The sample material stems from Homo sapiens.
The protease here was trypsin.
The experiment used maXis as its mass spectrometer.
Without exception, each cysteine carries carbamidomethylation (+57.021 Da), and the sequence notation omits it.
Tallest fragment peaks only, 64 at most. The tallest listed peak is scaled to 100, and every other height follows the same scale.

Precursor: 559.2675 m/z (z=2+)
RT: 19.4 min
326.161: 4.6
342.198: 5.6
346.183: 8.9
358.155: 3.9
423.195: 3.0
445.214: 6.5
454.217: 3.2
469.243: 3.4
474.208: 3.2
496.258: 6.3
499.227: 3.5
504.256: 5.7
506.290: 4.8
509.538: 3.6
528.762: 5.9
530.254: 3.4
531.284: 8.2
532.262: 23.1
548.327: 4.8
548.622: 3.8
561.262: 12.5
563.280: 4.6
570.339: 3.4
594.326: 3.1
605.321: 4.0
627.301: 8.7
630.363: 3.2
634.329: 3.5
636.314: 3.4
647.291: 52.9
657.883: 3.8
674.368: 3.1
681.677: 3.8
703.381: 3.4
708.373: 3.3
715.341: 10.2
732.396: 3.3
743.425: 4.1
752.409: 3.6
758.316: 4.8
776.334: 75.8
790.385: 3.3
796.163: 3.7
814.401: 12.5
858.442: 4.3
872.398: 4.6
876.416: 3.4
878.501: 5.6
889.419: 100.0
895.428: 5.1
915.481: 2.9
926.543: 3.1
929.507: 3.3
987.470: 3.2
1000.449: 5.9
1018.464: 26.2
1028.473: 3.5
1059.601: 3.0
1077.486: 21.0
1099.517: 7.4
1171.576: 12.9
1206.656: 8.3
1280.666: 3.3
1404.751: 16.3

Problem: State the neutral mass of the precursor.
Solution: The calculation (m/z − 1.00728) × 2 returns 1116.520 Da.

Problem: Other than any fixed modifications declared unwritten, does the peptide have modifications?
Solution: None to report.

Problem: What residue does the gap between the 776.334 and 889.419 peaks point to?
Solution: Observed 113.085, residue mass 113.084, matched to leucine or isoleucine (L/I).

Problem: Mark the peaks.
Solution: 342.198: b3, 346.183: y3, 445.214: y7^2, 532.262: y4, 647.291: y5, 758.316: y6-H2O, 776.334: y6, 872.398: y7-NH3, 889.419: y7, 1000.449: y8-H2O, 1018.464: y8

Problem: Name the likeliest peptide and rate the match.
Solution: VELEDWNGR 99%

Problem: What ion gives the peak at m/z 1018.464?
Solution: Identity of m/z 1018.464: y8 - the last 8 residues (ELEDWNGR), charge 1+.

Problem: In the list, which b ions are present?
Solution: b3.

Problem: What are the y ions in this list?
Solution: y3, y4, y5, y6, y7 and y8.